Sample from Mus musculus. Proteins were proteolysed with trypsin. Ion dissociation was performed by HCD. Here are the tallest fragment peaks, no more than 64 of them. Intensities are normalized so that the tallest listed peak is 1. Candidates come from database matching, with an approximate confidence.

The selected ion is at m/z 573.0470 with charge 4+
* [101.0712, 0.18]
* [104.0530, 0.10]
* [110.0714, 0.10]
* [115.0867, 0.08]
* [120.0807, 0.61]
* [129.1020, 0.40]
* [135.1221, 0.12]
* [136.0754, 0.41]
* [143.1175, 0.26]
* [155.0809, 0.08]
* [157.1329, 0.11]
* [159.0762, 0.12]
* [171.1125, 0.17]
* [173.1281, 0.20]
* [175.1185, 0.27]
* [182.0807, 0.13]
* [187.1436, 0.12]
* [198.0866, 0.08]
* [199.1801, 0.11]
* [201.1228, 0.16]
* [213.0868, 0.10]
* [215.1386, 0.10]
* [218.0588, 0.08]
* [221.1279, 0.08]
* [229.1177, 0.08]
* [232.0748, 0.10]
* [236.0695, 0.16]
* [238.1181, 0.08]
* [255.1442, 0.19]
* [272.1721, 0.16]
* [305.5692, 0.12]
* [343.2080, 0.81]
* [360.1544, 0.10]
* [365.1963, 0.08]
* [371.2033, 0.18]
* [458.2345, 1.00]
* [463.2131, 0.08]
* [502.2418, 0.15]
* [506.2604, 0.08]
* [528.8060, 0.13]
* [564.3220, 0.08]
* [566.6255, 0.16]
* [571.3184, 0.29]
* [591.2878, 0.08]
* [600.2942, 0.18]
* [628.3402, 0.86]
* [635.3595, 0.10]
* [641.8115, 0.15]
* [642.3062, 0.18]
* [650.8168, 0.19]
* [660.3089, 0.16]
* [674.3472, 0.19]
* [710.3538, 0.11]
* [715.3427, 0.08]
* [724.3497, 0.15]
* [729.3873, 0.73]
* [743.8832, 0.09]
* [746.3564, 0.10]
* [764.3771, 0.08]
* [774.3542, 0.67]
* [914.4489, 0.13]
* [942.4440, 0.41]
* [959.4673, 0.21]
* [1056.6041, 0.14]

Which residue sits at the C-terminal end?
R (arginine).

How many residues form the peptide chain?
The peptide is 21 residues long.

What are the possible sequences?
RVDMASNPAKETFITGLDAPR
Chance of being right: 99%
Other possibilities: none

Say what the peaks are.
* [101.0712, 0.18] [n/a]
* [104.0530, 0.10] [immonium M]
* [110.0714, 0.10] [n/a]
* [115.0867, 0.08] [n/a]
* [120.0807, 0.61] [b2-NH3^2]
* [129.1020, 0.40] [n/a]
* [135.1221, 0.12] [n/a]
* [136.0754, 0.41] [n/a]
* [143.1175, 0.26] [internal-GL-CO]
* [155.0809, 0.08] [n/a]
* [157.1329, 0.11] [n/a]
* [159.0762, 0.12] [internal-AS]
* [171.1125, 0.17] [internal-GL]
* [173.1281, 0.20] [n/a]
* [175.1185, 0.27] [y1]
* [182.0807, 0.13] [n/a]
* [187.1436, 0.12] [internal-IT-CO]
* [198.0866, 0.08] [n/a]
* [199.1801, 0.11] [n/a]
* [201.1228, 0.16] [internal-LD-CO]
* [213.0868, 0.10] [n/a]
* [215.1386, 0.10] [internal-IT]
* [218.0588, 0.08] [n/a]
* [221.1279, 0.08] [n/a]
* [229.1177, 0.08] [internal-LD]
* [232.0748, 0.10] [n/a]
* [236.0695, 0.16] [n/a]
* [238.1181, 0.08] [n/a]
* [255.1442, 0.19] [y2-NH3]
* [272.1721, 0.16] [y2]
* [305.5692, 0.12] [n/a]
* [343.2080, 0.81] [y3]
* [360.1544, 0.10] [n/a]
* [365.1963, 0.08] [y7^2]
* [371.2033, 0.18] [b3]
* [458.2345, 1.00] [y4]
* [463.2131, 0.08] [b9-NH3^2]
* [502.2418, 0.15] [b4]
* [506.2604, 0.08] [internal-KETF]
* [528.8060, 0.13] [n/a]
* [564.3220, 0.08] [n/a]
* [566.6255, 0.16] [n/a]
* [571.3184, 0.29] [y5]
* [591.2878, 0.08] [b11-H2O^2]
* [600.2942, 0.18] [b11^2]
* [628.3402, 0.86] [y6]
* [635.3595, 0.10] [n/a]
* [641.8115, 0.15] [b12-H2O^2]
* [642.3062, 0.18] [b6-H2O]
* [650.8168, 0.19] [b12^2]
* [660.3089, 0.16] [b6]
* [674.3472, 0.19] [internal-PAKETF]
* [710.3538, 0.11] [n/a]
* [715.3427, 0.08] [b13-H2O^2]
* [724.3497, 0.15] [b13^2]
* [729.3873, 0.73] [y7]
* [743.8832, 0.09] [n/a]
* [746.3564, 0.10] [a7]
* [764.3771, 0.08] [n/a]
* [774.3542, 0.67] [b7]
* [914.4489, 0.13] [a9]
* [942.4440, 0.41] [b9]
* [959.4673, 0.21] [n/a]
* [1056.6041, 0.14] [n/a]

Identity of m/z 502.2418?
The peak at m/z 502.2418 comes from b4, that is, the first 4 residues (RVDM), charge 1+.

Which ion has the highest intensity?
Identity of m/z 458.2345: y4 - the last 4 residues (DAPR), charge 1+.

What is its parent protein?
Tenascin (Tnc, Q80YX1), residues 877 to 897.